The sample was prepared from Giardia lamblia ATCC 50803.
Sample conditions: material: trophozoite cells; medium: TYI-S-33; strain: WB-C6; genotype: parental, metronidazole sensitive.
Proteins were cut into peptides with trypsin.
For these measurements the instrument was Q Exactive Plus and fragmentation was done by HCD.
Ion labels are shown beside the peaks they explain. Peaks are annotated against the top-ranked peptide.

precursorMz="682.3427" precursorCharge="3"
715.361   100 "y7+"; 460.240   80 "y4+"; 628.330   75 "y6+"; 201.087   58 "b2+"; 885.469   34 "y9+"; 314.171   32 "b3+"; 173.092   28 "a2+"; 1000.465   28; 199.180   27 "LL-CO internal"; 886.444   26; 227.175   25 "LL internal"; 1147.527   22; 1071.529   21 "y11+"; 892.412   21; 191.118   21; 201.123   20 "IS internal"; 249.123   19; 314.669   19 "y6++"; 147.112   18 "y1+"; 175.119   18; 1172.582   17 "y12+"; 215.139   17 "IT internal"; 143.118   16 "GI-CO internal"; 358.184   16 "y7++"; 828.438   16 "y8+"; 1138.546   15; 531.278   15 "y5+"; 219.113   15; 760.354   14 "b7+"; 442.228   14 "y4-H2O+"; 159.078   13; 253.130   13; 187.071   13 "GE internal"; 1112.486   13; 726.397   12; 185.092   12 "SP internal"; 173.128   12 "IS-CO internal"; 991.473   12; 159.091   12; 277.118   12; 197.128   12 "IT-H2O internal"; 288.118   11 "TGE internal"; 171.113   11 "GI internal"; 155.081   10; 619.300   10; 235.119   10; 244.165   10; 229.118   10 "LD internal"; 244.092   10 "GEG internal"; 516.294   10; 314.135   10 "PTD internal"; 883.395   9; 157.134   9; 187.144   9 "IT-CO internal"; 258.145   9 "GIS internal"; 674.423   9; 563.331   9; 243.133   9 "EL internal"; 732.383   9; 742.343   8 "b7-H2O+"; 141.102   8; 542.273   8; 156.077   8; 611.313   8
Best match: AELLDSMITGEGISPAPTDK (almost certain, 99%)
PTMs: none
Theoretical neutral mass: 2044.0034 Da
Explained intensity: 67%
Bonds covered: 12 of 19
Source protein: non-specific serine/threonine protein kinase (GL50803_00112076, A8BPA7)
Position in protein: 1145-1164
Protein's organism: Giardia intestinalis
Neutral mass: 2044.006 Da
Order not shown by the fragments: A1-E2, L4-M7, G10-E11, P17-D19